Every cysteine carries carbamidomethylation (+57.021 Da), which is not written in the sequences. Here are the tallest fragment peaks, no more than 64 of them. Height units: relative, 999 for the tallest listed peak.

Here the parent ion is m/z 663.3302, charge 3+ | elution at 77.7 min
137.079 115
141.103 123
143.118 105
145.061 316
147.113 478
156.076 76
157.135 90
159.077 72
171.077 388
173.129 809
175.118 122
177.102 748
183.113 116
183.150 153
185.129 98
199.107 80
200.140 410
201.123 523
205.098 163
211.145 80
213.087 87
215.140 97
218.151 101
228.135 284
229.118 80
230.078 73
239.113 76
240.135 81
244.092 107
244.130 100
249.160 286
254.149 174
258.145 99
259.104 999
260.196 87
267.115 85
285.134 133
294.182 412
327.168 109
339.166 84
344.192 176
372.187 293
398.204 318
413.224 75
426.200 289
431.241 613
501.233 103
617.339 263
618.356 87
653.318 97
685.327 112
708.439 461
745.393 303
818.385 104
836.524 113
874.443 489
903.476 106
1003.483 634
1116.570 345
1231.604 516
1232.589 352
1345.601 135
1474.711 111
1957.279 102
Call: SGNLASLNDLEEQSVHFK, probability 99%
Modifications: none
Formula: C85H134N24O31
Calculated monoisotopic mass: 1986.9647 Da
Matched intensity: 59%
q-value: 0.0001
Precursor neutral mass: 1986.969 Da
Residues whose order the peaks leave open: S1-G2, A5-N8, S14-V15
Explained peaks: {"b2": 145.061, "y1": 147.113, "internal LA-CO": 157.135, "internal AS": 159.077, "internal SL-CO": 173.129, "internal SL-H2O": 183.113, "internal LA": 185.129, "internal NL-CO": 200.140, "internal SL": 201.123, "internal NL": 228.135, "internal DL": 229.118, "internal ND": 230.078, "b3": 259.104, "internal HF": 285.134, "y2": 294.182, "a4": 344.192, "b4": 372.187, "b5-NH3": 426.200, "y3": 431.241, "y5": 617.339, "y6": 745.393, "y7": 874.443, "y8": 1003.483, "y9": 1116.570, "y10": 1231.604}

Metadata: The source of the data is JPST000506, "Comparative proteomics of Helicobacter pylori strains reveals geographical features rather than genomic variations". Sample conditions: organism: Helicobacter pylori. Digestion of the proteins employed trypsin.